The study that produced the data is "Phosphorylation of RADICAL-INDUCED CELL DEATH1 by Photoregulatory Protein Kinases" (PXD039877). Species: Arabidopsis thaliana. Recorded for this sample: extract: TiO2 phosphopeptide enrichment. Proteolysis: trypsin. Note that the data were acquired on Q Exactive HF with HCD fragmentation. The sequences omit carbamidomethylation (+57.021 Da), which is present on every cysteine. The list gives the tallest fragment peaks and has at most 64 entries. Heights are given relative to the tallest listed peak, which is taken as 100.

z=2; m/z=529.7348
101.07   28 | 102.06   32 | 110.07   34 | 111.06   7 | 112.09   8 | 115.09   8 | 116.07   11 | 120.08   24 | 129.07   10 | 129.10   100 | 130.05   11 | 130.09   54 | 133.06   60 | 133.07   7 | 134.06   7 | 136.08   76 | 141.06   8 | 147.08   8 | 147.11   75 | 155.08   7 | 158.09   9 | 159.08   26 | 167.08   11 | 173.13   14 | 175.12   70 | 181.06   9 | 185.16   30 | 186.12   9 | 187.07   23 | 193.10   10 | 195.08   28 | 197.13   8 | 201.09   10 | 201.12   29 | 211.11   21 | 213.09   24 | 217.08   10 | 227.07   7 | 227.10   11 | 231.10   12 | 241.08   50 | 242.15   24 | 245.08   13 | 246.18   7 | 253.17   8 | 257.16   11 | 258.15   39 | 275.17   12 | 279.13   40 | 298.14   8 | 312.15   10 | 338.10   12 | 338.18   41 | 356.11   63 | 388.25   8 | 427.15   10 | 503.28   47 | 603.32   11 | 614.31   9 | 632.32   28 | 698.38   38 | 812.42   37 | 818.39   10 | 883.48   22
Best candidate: (-17.03)-QEDAEDLQK (99%)
Mods: cyclisation to pyroglutamate on the N-terminus
Elemental formula: C43H67N11O20
Theoretical neutral mass: 1057.4564 Da
Mass error: -1.3 ppm
Share of listed intensity explained: 41%
Bond coverage: 7 of 8
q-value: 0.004
Precursor neutral mass: 1057.455 Da
Order taken from the database: Q1-E2
Matched peaks: 147.11 [y1+]; 275.17 [y2+]; 388.25 [y3+]; 503.28 [y4+]; 632.32 [y5+]; 818.39 [y7+]; 241.08 [b2+]; 356.11 [b3+]; 427.15 [b4+]; 129.10 [y1-H2O+]; 130.09 [y1-NH3+]; 257.16 [y2-H2O+]; 258.15 [y2-NH3+]; 614.31 [y5-H2O+]; 338.10 [b3-H2O+]; 213.09 [a2+]; 101.07 [imm. Q]; 102.06 [imm. E]